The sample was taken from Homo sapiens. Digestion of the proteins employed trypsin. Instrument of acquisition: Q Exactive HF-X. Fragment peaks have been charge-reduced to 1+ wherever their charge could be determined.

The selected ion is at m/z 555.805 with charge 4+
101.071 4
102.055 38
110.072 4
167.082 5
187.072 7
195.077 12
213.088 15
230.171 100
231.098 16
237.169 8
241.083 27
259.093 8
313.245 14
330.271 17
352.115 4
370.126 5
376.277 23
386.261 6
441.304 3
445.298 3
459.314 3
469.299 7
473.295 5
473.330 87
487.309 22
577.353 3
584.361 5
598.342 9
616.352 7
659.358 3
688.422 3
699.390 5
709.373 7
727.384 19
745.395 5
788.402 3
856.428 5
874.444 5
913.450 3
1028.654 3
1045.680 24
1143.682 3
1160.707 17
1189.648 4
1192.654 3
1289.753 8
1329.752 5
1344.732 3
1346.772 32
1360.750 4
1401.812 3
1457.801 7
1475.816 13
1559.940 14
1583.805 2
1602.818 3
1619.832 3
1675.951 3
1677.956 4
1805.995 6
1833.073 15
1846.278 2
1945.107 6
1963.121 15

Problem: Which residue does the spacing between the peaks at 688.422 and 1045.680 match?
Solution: The residue matching the gap of 357.258 is lysine (K) with a TMT 6/10/11-plex tag, residue mass 357.258.

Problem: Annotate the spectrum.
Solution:
101.071: immonium Q
102.055: a(1)
187.072: internal EG
230.171: whole tag
231.098: a(2)
237.169: y(2) 2+
241.083: b(2)-H2O
259.093: b(2)
370.126: b(3)-H2O
376.277: y(1)
445.298: internal K[+229.1629]S
459.314: internal EK[+229.1629]-CO
469.299: internal EK[+229.1629]-H2O
473.295: internal DK[+229.1629]
473.330: y(2)
487.309: internal EK[+229.1629]
584.361: y(3)-NH3
598.342: internal EEK[+229.1629]-H2O
616.352: internal EEK[+229.1629]
659.358: internal GEDK[+229.1629]
688.422: y(4)
727.384: b(4)-H2O
745.395: b(4)
856.428: b(5)-H2O
874.444: b(5)
913.450: b(6)-H2O
1028.654: y(5)-NH3
1045.680: y(5)
1143.682: y(6)-NH3
1160.707: y(6)
1289.753: y(7)
1329.752: y(8)-NH3
1346.772: y(8)
1457.801: y(9)-H2O
1475.816: y(9)
1619.832: b(10)
1833.073: y(10)
1945.107: y(11)-NH3

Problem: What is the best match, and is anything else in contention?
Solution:
  EEEK[+229.1629]EGEDK[+229.1629]SQPK[+229.1629] (prob. 0.99)

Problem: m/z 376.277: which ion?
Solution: You are looking at y(1) at m/z 376.277, which corresponds to the last residue (K), charge 1+.

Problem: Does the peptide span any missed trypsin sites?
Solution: It contains 2, located after K4 and K9.